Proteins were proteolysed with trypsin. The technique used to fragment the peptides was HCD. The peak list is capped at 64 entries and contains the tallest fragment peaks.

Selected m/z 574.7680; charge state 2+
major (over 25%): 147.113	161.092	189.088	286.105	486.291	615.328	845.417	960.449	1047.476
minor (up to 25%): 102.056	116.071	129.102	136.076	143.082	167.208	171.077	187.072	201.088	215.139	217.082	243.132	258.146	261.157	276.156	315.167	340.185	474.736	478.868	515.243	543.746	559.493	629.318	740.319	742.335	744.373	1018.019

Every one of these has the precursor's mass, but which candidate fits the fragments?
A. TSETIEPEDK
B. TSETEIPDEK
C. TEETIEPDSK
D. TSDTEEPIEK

D, peptide TSDTEEPIEK.

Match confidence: 99%
Identified fragments: 486.291 (y4), 161.092 (a2), 960.449 (y8), 189.088 (b2), 845.417 (y7), 615.328 (y5), 286.105 (b3-H2O), 1047.476 (y9), 147.113 (y1), 744.373 (y6), 276.156 (y2), 258.146 (y2-H2O), 243.132 (IE internal), 129.102 (y1-H2O), 171.077 (b2-H2O), 215.139 (IE-CO internal), 217.082 (DT internal), 102.056 (immonium E), 515.243 (y9-H2O++), 340.185 (EPI internal)